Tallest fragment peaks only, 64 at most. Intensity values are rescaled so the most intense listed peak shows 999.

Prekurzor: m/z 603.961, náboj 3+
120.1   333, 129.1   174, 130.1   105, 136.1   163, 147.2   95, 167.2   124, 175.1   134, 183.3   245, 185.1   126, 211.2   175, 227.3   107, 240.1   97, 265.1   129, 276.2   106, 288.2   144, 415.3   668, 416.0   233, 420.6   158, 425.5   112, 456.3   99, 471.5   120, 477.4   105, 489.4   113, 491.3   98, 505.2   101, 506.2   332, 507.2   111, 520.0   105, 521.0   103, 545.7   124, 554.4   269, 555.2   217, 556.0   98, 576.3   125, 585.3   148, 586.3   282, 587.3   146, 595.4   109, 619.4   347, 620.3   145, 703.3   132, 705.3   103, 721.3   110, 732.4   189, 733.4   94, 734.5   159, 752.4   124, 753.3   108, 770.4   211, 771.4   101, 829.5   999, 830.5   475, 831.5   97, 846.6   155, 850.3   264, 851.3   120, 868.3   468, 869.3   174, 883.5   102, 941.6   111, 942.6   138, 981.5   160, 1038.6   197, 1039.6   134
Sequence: LS[+79.9663]HSDTFIPLLTEEK
Match probability: 0.75
Alternative assignments: LSHS[+79.9663]DTFIPLLTEEK 0.20
Protein match: Voltage-gated potassium channel regulatory subunit KCNF1 (KCNF1, Q9H3M0) | Protein positions: 470-484 | Precursor neutral mass: 1808.861 Da
Explained peaks (best match): imm F at 120.1, y1-18 at 129.1, y1 at 147.2, y2 at 276.2, y7^2+ at 415.3, b4 at 505.2, y4 at 506.2, y4 iso1 at 507.2, y5 at 619.4, b12^2+ or b6-18 at 703.3, b6 at 721.3, y6 at 732.4, y6 iso1 at 733.4, y7 at 829.5, y7 iso1 at 830.5, b7-18 at 850.3, b7-18 iso1 at 851.3, b7 at 868.3, b7 iso1 at 869.3, b8-98 at 883.5, y8 at 942.6, b8 at 981.5

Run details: The biological source of the sample is Homo sapiens. Experimental condition: material: fresh frozen brain tissue; clinical group: normal brain. Mass spectrometer: Orbitrap Fusion Lumos. Low-resolution MS/MS; allow 0.5 m/z on fragment masses.